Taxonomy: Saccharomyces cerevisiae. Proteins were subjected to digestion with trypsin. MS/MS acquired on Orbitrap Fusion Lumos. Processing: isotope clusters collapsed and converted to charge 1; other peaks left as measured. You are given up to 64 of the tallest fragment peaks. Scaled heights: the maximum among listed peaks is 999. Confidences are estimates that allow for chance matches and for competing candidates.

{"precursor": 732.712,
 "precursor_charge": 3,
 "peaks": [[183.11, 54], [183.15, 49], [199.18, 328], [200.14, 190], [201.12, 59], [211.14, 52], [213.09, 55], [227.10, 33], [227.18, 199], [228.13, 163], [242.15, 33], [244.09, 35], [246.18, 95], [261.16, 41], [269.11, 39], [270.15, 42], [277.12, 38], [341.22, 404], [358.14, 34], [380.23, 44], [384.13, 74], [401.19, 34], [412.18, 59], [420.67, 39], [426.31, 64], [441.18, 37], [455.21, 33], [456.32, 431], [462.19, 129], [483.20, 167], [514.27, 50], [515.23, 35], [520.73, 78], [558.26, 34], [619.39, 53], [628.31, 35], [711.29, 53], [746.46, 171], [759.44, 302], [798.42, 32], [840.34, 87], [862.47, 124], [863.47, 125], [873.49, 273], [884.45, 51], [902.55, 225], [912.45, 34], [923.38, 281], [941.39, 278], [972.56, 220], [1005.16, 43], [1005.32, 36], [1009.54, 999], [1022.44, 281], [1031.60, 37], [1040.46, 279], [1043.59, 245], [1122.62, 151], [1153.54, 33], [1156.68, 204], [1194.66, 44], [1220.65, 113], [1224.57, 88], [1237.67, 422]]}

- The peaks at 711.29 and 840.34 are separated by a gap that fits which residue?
  The interval measures 129.05 and matches glutamate (E), residue mass 129.04.

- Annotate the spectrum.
  246.18 y2 | 759.44 y7 | 380.23 y7^2 | 873.49 y8 | 972.56 y9 | 1043.59 y10 | 1156.68 y11 | 269.11 b2 | 384.13 b3 | 483.20 b4 | 711.29 b6 | 840.34 b7 | 420.67 b7^2 | 941.39 b8 | 1040.46 b9 | 520.73 b9^2 | 1153.54 b10 | 1224.57 b11 | 923.38 b8-H2O | 462.19 b8-H2O^2 | 1022.44 b9-H2O | 455.21 a4 | 270.15 internal PAT | 358.14 internal PME | 401.19 internal PATM | 514.27 internal PATMI | 558.26 internal PMETV

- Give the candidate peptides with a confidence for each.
  MHDVPMETVLAVNPATMIVK
How sure: 99%

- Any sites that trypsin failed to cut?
  There are none.

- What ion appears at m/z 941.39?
  That's b8 at m/z 941.39, in other words the first 8 residues (MHDVPMET), charge 1+.

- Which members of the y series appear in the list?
  y2, y7, y8, y9, y10 and y11.